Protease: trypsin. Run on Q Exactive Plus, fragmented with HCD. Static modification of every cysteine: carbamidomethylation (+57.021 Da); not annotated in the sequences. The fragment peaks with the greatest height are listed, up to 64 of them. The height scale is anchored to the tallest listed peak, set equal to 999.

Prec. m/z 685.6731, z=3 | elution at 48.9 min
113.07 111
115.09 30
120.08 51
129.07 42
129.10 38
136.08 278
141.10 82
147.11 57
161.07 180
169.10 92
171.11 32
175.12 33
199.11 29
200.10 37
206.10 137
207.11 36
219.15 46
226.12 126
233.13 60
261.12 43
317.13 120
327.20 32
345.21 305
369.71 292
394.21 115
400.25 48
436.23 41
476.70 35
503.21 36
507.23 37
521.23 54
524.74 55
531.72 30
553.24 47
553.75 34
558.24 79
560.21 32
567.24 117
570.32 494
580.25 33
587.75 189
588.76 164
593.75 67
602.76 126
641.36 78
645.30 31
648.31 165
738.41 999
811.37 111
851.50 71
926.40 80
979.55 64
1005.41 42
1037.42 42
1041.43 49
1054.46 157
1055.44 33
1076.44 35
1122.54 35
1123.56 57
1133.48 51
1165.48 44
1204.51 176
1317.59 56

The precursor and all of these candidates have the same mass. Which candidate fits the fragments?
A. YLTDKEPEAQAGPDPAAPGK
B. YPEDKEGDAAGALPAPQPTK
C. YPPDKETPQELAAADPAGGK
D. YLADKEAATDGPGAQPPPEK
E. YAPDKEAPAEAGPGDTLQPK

The answer is B. Matches (b and y ions) = 1 for A, 16 for B, 2 for C, 2 for D and 1 for E.

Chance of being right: 0.99
Annotated peaks: 738.41 y7+; 570.32 y5+; 345.21 y3+; 369.71 y7++; 136.08 imm. Y; 1204.51 b12+; 602.76 b12++; 226.12 PQ internal; 567.24 b11++; 394.21 PAPQ internal; 169.10 PA internal; 141.10 PA-CO internal; 558.24 b11-H2O++; 641.36 y6+; 851.50 y8+; 593.75 b12-H2O++; 979.55 y10+; 233.13 a2+; 147.11 y1+; 1317.59 b13+; 1133.48 b11+; 261.12 b2+; 1005.41 b9+; 129.07 AG internal; 129.10 y1-H2O+; 200.10 AAG internal; 503.21 b9++; 327.20 y3-H2O+; 171.11 PT-CO internal; 199.11 PT internal